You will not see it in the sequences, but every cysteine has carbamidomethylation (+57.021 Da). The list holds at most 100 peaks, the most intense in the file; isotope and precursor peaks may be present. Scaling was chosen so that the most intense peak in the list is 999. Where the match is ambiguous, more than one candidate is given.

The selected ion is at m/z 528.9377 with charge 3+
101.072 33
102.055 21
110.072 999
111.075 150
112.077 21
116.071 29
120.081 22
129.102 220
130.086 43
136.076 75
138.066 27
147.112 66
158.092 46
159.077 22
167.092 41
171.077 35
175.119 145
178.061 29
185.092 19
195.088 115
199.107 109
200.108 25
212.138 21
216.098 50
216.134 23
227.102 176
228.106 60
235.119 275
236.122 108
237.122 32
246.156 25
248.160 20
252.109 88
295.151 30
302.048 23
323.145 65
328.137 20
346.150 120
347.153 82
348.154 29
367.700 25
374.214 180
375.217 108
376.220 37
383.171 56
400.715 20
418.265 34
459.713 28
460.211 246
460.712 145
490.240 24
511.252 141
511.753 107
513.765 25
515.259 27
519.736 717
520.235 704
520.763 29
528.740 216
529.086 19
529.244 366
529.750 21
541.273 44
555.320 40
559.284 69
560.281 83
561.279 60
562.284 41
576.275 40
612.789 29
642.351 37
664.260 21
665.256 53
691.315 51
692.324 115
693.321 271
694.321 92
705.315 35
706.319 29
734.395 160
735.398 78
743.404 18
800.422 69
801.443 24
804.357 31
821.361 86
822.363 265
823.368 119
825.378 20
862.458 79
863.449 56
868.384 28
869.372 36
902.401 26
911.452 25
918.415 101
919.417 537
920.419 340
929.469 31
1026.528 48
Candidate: KSQQSPEGTSHGLTK
Confidence in the match: 99%
Calculated mass: 1583.7903 Da
Precursor error: +0.6 ppm
Cleavages seen: 11 of 14
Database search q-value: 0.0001
Protein: ATP-binding cassette sub-family C member 2 (Abcc2, Q8VI47)
Location: 262-276
Protein's organism: Mus musculus
Neutral mass: 1583.791 Da
Fragment ions: 147.112 y1, 248.160 y2, 418.265 y4, 555.320 y5, 642.351 y6, 743.404 y7, 800.422 y8, 400.715 y8++, 929.469 y9, 1026.528 y10, 513.765 y10++, 216.134 b2, 559.284 b5, 612.789 b12++, 129.102 y1-H2O, 130.086 y1-NH3, 116.071 y2-NH3++, 911.452 y9-H2O, 199.107 b2-NH3, 541.273 b5-H2O, 825.378 b8-NH3, 101.072 immonium Q, 102.055 immonium E, 110.072 immonium H, 111.075 immonium H 13C, 112.077 immonium H 13C2, 200.108 b2-NH3 13C

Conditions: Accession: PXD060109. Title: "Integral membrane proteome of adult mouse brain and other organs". Biological source: Mus musculus. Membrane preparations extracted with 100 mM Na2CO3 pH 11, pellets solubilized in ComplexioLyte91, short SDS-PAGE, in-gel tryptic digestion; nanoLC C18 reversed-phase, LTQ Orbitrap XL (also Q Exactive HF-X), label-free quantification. Sample conditions: genotype: wild type; material: intestine; extract: integral membrane fraction (carbonate-extracted); time: adult. Digestion: trypsin.